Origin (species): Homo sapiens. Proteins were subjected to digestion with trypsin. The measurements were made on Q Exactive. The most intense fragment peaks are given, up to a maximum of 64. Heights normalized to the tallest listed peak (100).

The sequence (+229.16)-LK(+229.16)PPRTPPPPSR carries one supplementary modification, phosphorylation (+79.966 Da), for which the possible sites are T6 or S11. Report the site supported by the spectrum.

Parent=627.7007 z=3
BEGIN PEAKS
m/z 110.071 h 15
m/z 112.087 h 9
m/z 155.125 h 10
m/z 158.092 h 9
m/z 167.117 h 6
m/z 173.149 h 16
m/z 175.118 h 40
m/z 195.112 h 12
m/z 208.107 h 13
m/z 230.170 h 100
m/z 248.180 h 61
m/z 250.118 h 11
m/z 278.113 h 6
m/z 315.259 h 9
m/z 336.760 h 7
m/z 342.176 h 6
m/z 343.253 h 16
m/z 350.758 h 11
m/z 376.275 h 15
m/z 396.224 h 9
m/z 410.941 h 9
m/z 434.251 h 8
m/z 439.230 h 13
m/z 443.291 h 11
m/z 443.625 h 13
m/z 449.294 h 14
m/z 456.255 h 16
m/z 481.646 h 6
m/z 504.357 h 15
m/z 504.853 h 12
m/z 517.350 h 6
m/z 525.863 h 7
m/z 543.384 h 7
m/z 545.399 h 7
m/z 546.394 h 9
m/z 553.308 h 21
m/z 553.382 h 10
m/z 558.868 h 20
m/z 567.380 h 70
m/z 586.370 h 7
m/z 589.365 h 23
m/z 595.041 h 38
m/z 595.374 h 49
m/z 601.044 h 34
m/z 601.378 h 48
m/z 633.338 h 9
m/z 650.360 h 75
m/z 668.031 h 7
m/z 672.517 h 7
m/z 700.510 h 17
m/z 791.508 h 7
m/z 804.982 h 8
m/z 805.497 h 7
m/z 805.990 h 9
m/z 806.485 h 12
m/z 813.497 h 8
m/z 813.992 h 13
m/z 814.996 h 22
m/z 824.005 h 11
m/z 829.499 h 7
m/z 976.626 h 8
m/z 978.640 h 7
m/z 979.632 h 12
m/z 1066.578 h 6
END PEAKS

The peptide is (+229.16)-LK(+229.16)PPRT(+79.97)PPPPSR, with the modification on T6. For y4+ at 456.255, y5+ at 553.308 and y6+ at 650.360, T6 gives a match and placement on S11 gives none.

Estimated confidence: high
Interpreted peaks: y1+ (175.118) | y4+ (456.255) | y5+ (553.308) | y6+ (650.360) | b1+ (343.253) | b2+ (700.510) | b2++ (350.758) | b5++ (525.863) | y1-NH3+ (158.092) | y3-NH3+ (342.176) | y4-NH3+ (439.230) | y6-NH3+ (633.338) | b5-NH3++ (517.350) | b6-H3PO4++ (567.380) | a1+ (315.259) | a2+ (672.517) | parent-H3PO4+++ (595.041) | Imm-R-NH3 (112.087) | tag ion (230.170) | parent-H3PO4+++ 13C (595.374)